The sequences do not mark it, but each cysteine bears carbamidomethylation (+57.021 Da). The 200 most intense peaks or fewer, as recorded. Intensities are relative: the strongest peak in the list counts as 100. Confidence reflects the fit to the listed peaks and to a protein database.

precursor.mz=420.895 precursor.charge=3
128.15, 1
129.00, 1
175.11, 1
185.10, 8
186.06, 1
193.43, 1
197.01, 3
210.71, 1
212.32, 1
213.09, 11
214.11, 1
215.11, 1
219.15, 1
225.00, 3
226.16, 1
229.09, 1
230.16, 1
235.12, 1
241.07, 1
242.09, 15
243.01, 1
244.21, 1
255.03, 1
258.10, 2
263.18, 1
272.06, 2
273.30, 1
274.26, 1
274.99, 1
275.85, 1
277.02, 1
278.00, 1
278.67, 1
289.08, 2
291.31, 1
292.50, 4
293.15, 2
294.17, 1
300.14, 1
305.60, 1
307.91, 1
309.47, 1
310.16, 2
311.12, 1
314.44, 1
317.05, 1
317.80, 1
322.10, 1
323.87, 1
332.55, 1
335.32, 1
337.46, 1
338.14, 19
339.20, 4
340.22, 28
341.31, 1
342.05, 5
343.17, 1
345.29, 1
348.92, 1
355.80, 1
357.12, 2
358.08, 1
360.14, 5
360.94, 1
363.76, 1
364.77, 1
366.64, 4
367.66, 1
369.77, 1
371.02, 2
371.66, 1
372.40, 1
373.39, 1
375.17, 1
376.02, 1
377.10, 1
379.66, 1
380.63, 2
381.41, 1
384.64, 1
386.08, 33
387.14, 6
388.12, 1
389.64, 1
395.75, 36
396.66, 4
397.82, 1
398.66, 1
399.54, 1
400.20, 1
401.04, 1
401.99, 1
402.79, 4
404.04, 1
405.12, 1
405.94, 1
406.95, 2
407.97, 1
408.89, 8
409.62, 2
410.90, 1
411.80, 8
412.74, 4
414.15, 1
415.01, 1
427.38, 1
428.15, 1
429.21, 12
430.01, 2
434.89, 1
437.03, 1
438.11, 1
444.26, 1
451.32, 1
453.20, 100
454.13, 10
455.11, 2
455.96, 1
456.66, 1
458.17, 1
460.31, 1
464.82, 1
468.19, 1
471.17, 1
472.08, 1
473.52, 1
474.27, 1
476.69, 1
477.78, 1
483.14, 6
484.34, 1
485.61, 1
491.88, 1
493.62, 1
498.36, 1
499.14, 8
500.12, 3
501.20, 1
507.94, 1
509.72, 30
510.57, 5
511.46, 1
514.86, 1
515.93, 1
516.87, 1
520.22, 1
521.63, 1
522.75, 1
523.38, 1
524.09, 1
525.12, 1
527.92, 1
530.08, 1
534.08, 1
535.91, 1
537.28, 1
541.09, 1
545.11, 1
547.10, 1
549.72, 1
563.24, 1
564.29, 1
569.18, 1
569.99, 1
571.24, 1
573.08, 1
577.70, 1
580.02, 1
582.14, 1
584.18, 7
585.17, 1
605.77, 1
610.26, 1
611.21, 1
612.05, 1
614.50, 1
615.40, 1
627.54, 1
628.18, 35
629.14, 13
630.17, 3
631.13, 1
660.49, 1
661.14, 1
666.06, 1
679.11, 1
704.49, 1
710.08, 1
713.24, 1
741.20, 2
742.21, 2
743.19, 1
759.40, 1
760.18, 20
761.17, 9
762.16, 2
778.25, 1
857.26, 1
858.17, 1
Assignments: y4 at 386.08, y5 +P at 483.14, y5²⁺ at 242.09, y7²⁺ +HV at 360.14, y8²⁺ +A at 395.75, y9²⁺ +D at 453.20, y10²⁺ +L at 509.72, b6²⁺ at 340.22, b3-H2O at 338.14, b8-H2O²⁺ at 429.21, y4 isotope at 387.14, y5 isotope at 484.34
Best match: EILDAHVPPGGR
Confidence in the match: 0.99
Calculated monoisotopic mass: 1259.6622 Da
Intensity explained: 49%
Bond coverage: 7 of 11
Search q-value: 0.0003
Order not fixed by the main ion series: E1-I2, P9-R12

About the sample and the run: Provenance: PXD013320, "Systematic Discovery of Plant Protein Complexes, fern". Sample origin: Ceratopteris richardii. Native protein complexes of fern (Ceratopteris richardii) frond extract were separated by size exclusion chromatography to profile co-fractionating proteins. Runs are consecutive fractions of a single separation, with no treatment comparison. Experimental condition: run type: fraction series; material: frond extract; extract: native extract, size exclusion chromatography. Digested with trypsin. The data come from Orbitrap Fusion. Fragment m/z values are accurate only to about 0.5.